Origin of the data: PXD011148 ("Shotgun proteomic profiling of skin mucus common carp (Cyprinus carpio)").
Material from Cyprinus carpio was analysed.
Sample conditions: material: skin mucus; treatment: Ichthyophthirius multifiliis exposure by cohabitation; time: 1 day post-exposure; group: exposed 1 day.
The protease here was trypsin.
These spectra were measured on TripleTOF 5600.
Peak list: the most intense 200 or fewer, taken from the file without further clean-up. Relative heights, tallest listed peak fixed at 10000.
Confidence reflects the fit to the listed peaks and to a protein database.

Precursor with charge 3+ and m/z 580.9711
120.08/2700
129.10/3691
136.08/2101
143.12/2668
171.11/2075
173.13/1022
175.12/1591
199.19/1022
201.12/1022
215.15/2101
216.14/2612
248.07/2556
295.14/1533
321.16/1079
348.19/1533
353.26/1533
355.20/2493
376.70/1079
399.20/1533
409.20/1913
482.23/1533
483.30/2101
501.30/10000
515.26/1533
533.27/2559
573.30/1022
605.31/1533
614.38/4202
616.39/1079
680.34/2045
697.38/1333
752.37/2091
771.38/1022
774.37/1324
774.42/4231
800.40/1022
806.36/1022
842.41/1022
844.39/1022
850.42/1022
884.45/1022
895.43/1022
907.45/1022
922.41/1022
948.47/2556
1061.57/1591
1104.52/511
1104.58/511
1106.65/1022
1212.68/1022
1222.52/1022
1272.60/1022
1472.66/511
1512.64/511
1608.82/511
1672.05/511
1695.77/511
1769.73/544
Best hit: AVSQFFLSSC[Carbamidomethyl]IPGISK
Conf.: high
Close rivals: -
Modified residues: carbamidomethylation on C10
Calculated monoisotopic mass: 1739.8916 Da
Mass error: -0.1 ppm
Bond coverage: 7 of 15
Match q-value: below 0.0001
Observed mass: 1739.891 Da
Residues whose order the peaks leave open: A1-V2, S3-F5, P12-K16
Ion assignments:
120.08  imm(F)
129.10  y1-H2O
171.11  b2
348.19  FLS internal
483.30  y5-H2O
501.30  y5
515.26  b5-H2O
533.27  b5
614.38  y6
680.34  b6
774.42  y7
948.47  y9
1061.57  y10